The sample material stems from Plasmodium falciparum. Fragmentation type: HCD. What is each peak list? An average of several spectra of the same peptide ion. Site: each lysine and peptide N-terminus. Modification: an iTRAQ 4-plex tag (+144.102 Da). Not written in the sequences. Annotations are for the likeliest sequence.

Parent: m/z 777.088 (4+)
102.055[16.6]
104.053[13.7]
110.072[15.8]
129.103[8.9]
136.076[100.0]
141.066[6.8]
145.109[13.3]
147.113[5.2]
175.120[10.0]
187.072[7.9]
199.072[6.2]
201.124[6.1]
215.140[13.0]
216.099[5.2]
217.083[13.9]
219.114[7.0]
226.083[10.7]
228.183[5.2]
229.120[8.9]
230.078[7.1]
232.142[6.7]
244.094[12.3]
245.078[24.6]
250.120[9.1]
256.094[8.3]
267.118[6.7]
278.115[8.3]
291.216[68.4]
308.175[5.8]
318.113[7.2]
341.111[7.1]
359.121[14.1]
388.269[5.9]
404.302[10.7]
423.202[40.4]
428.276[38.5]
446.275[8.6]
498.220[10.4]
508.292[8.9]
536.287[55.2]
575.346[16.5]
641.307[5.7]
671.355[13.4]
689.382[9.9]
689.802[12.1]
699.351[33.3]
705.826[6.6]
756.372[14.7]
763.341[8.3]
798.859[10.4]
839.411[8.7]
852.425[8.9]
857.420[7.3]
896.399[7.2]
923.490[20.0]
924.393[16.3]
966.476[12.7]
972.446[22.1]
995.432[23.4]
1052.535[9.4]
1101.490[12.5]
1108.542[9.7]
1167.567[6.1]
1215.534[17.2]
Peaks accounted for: 102.055 is imm. E; 104.053 is imm. M; 110.072 is imm. H; 136.076 is imm. Y; 145.109 is cleaved tag; 187.072 is internal AD; 199.072 is internal TD-H2O; 201.124 is internal DL-CO; 216.099 is internal EN-CO; 217.083 is internal TD; 226.083 is internal EN-H2O; 229.120 is internal DL; 230.078 is internal ND; 244.094 is internal EN; 245.078 is internal DE; 250.120 is internal NY-CO; 278.115 is internal NY; 291.216 is y1; 308.175 is b1; 318.113 is internal MAD; 341.111 is internal DEN-H2O; 359.121 is internal DEN; 423.202 is b2; 428.276 is y2; 508.292 is a3; 536.287 is b3; 575.346 is y3; 641.307 is y9 2+; 671.355 is a4; 689.382 is y4; 699.351 is b4; 705.826 is y10 2+; 756.372 is b5; 763.341 is y11 2+; 798.859 is y12 2+; 839.411 is b6-H2O; 857.420 is b6; 923.490 is y6; 972.446 is b7; 1052.535 is y7; 1101.490 is b8; 1167.567 is y8; 1215.534 is b9
Peptide call: YDLYGTDENYMADENDEFSNFHK (almost certain)
Monoisotopic mass: 3104.3225 Da; Backbone bonds with an ion: 20 of 22; Stretches of unproven order: Y10-M11, F18-S19